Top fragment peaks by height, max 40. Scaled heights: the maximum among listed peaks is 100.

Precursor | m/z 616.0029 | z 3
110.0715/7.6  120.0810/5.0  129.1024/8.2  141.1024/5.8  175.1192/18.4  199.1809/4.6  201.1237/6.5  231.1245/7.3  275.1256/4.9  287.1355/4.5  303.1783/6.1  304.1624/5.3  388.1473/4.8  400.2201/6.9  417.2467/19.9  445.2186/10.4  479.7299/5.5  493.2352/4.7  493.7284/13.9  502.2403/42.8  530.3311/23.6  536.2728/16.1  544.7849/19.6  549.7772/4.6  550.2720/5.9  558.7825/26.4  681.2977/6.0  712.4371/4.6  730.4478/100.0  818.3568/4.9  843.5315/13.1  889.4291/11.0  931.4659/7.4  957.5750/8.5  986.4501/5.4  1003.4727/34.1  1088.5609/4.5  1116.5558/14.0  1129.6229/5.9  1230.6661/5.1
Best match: unknown

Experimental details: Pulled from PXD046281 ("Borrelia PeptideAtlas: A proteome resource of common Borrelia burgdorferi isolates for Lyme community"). Source organism: Borreliella burgdorferi. The sample: run type: fraction series; strain: B31-5A4; extract: total proteome, high pH reversed-phase fractionation; fraction: fraction 7.